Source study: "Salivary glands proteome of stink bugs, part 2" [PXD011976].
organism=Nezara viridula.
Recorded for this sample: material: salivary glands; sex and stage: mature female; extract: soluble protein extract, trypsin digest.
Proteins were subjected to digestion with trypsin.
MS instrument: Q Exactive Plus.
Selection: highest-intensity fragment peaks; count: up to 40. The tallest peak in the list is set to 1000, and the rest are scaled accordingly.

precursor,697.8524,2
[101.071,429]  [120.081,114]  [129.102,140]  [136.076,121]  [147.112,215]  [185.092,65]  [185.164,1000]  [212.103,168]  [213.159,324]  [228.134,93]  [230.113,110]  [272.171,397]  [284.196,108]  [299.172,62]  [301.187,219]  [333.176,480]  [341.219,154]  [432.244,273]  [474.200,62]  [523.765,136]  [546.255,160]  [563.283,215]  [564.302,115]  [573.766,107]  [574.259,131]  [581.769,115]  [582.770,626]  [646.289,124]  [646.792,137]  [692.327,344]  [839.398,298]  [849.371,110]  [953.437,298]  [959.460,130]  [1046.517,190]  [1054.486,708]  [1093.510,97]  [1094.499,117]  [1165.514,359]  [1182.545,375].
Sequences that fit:
#1 LVQTNFEMVGEK: 99%
Modified residues: none | Chemical formula: C61H99N15O20S | Precursor error: -0.6 ppm | Cleavages seen: 9 of 11 | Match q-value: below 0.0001 | Source protein: Hikeshi-like domain-containing protein (NEZAVI_LOCUS1661, A0A9P0DYL7) | Neutral mass: 1393.690 Da
Explained peaks: Q immonium = 101.071, F immonium = 120.081, y1-18 = 129.102, y1 = 147.112, a2 = 185.164, internal QT-18 = 212.103, b2 = 213.159, internal VQ = 228.134, internal QT = 230.113, y3 = 333.176, b3 = 341.219, y4 = 432.244, y5-17 = 546.255, y5 = 563.283, y10-18^2+ = 582.770, y6 = 692.327, y7 = 839.398, y8 = 953.437, y9 = 1054.486, y10-17 = 1165.514, y10 = 1182.545